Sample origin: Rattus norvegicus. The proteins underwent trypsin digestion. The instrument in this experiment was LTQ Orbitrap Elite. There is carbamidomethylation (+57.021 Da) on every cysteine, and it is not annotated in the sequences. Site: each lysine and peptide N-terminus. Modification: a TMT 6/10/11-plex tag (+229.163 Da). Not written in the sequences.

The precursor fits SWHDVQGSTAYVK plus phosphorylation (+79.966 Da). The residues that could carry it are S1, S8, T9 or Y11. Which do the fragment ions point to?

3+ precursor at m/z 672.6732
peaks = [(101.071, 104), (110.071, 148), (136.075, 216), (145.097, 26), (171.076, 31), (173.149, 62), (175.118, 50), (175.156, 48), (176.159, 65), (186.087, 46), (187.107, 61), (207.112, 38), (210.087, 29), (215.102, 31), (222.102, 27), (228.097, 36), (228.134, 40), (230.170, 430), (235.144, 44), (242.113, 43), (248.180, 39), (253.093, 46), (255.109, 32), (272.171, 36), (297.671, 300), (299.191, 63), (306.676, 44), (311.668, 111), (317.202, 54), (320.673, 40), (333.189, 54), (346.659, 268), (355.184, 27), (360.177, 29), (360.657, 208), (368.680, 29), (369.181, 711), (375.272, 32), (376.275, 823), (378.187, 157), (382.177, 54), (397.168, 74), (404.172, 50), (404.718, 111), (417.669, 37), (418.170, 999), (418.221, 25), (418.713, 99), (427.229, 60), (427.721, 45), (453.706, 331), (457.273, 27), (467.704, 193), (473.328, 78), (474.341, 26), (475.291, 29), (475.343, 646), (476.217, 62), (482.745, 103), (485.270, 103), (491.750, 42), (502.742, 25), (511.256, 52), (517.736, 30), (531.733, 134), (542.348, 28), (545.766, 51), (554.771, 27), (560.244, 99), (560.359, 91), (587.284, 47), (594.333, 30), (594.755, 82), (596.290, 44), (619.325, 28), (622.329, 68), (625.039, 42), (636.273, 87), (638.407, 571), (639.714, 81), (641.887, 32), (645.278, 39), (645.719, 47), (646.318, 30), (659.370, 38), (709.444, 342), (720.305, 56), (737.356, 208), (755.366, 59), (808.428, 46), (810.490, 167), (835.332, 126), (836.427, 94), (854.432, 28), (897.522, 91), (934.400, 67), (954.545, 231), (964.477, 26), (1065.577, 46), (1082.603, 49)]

The evidence from b3++ at 360.657, b4++ at 418.170 and y7 at 954.545 fits S1 and not S8. A modification at S1 accounts for b3++ at 360.657, b4++ at 418.170 and y7 at 954.545, whereas one at T9 does not. b4++ at 418.170, y3 at 638.407 and y4 at 709.444 can be explained by S1 but not by Y11. Localized to S1: S(ph)WHDVQGSTAYVK.

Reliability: 0.99
Peak assignments:
- y1, 376.275
- y2, 475.343
- y3, 638.407
- y4, 709.444
- y5, 810.490
- y6, 897.522
- y7, 954.545
- y8, 1082.603
- b1, 397.168
- b3, 720.305
- b3++, 360.657
- b4, 835.332
- b4++, 418.170
- b5, 934.400
- b5++, 467.704
- b6++, 531.733
- b7++, 560.244
- y8-NH3, 1065.577
- b2-H3PO4, 485.270
- b3-H3PO4, 622.329
- b3-H3PO4++, 311.668
- b4-H3PO4, 737.356
- b4-H3PO4++, 369.181
- b5-H3PO4, 836.427
- b5-H3PO4++, 418.713
- b6-H3PO4, 964.477
- b6-H3PO4++, 482.745
- b7-H3PO4++, 511.256
- b8-H3PO4++, 554.771
- b8-H2O++, 594.755
- b9-H2O++, 645.278
- internal QG, 186.087
- internal DV-CO, 187.107
- internal DV, 215.102
- internal VQ, 228.134
- internal HD, 253.093
- Q immonium, 101.071
- H immonium, 110.071
- Y immonium, 136.075
- cleaved tag, 230.170